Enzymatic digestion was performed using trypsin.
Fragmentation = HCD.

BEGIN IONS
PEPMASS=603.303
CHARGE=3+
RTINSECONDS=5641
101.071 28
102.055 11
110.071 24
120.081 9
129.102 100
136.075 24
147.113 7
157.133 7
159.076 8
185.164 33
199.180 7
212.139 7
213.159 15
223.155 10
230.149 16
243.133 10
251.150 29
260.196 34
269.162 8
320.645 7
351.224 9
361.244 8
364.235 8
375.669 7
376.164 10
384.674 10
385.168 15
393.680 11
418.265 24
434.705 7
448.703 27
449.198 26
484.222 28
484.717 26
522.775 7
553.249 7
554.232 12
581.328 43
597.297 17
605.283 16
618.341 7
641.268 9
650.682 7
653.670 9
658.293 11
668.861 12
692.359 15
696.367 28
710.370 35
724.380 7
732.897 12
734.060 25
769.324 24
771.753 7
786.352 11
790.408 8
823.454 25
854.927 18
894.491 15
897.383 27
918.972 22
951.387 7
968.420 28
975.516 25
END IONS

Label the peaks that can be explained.
| m/z | ion |
|---|---|
| 101.071 | a1 |
| 102.055 | Imm-E |
| 110.071 | Imm-H |
| 120.081 | Imm-F |
| 136.075 | Imm-Y |
| 159.076 | int. GT |
| 212.139 | int. TK-H2O |
| 230.149 | int. TK |
| 243.133 | int. LE |
| 260.196 | y2 |
| 320.645 | b6-H2O 2+ |
| 361.244 | y3 |
| 384.674 | b7-H2O 2+ |
| 385.168 | b7-NH3 2+ |
| 393.680 | b7 2+ |
| 418.265 | y4 |
| 448.703 | b8-H2O 2+ |
| 449.198 | b8-NH3 2+ |
| 484.222 | b9-H2O 2+ |
| 484.717 | b9-NH3 2+ |
| 553.249 | b5-H2O |
| 554.232 | b5-NH3 |
| 581.328 | y5 |
| 597.297 | precursor-H2O 3+ |
| 605.283 | b11-H2O 2+ |
| 641.268 | b6-NH3 |
| 658.293 | b6 |
| 692.359 | y6-H2O |
| 710.370 | y6 |
| 769.324 | b7-NH3 |
| 786.352 | b7 |
| 823.454 | y7 |
| 894.491 | y8 |
| 897.383 | b8-NH3 |
| 968.420 | b9-NH3 |

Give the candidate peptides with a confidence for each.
{"QGTFHSQQALEYGTKL": "high, 99%"}

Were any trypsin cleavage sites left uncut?
Yes, 1: after K15.

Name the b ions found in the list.
b6 and b7.

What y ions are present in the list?
y2, y3, y4, y5, y6, y7 and y8.

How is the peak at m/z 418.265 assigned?
m/z 418.265 is y4: the last 4 residues (GTKL), charge 1+.